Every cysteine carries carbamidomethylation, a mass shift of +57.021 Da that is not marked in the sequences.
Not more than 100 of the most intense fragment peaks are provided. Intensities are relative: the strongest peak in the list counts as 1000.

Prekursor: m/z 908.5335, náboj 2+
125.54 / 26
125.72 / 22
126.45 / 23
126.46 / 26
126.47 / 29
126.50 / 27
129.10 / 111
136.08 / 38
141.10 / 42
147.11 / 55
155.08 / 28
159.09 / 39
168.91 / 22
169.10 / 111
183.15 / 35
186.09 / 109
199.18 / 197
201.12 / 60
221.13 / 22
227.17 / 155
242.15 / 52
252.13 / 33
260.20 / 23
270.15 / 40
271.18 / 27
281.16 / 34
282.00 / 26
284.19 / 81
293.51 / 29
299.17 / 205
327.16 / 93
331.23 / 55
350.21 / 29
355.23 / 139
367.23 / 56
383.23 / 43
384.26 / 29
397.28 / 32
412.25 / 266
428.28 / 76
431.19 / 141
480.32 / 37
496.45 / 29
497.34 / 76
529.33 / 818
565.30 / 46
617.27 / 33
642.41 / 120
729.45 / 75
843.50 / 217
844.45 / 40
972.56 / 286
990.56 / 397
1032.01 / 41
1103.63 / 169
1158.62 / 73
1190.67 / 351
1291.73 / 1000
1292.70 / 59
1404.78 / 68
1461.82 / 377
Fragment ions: y1 +K = 147.11 | y2 +L = 260.20 | y3 +A = 331.23 | y5 +PT = 529.33 | y6 +L = 642.41 | y7 +S = 729.45 | y8 +N = 843.50 | y9 +F = 990.56 | y10 +L = 1103.63 | y11 +S = 1190.67 | y12 +T = 1291.73 | y14 +GI = 1461.82 | b2 +LL = 227.17 | b3 +Q = 355.23 | b4 +G = 412.25 | y1-H2O = 129.10 | y9-H2O = 972.56 | a2 = 199.18 | a4 = 384.26 | int(QG) = 186.09 | int(SL) = 201.12 | int(LQ) = 242.15 | int(PTA-H2O) = 252.13 | int(PTA) = 270.15 | int(LQG) = 299.17
Call: LLQGITSLFNSLPTALK
Confidence: 99%
Mods: none; Formula: C84H142N20O24; Error: +1.0 ppm; Matched intensity: 76%; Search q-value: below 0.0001; Neutral mass: 1815.052 Da; Order not shown by the fragments: P13-T14

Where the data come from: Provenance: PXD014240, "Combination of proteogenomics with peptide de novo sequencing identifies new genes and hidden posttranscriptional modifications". The sample is from Sordaria macrospora. Proteins were digested with trypsin.